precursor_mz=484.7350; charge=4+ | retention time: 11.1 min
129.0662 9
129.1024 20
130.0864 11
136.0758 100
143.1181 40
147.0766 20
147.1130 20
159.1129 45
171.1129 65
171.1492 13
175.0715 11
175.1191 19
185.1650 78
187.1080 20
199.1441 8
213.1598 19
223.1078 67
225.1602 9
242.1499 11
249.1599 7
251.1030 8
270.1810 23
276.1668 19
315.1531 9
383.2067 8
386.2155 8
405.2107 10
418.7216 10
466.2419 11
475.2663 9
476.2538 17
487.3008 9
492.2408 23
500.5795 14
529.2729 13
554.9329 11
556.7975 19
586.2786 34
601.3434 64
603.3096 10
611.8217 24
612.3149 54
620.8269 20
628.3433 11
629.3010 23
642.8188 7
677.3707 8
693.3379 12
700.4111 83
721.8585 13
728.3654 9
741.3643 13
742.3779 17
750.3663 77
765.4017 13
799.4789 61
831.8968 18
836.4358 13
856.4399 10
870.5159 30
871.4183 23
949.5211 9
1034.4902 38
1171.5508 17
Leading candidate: VSSYGGTLHYELHSETR
Estimated confidence: 99%
Mods: none | Formula: C84H126N24O29 | Precursor error: -0.7 ppm | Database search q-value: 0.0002 | Measured neutral mass: 1934.911 Da | Order taken from the database: V1-S2, Y10-E11
Interpreted peaks: y1 (175.1191); y2 (276.1668); y3 (405.2107); y4 (492.2408); y5 (629.3010); y5^2 (315.1531); y6 (742.3779); y8 (1034.4902); y9 (1171.5508); y9^2 (586.2786); y10^2 (642.8188); y11^2 (693.3379); y12^2 (721.8585); y13^2 (750.3663); y13^3 (500.5795); y14^2 (831.8968); y14^3 (554.9329); b2 (187.1080); y13-H2O^2 (741.3643); a2 (159.1129); immonium Y (136.0758)
Probable co-eluting peptide: VIQYLAHVASSHK [z=3] - y1 (147.1130); b2 (213.1598); y5 (529.2729); y6 (628.3433); y7 (765.4017); y8 (836.4358); y9 (949.5211)

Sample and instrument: Sample details: strain: H9c2. Enzyme used for proteolysis: trypsin. Peptides were fragmented with HCD.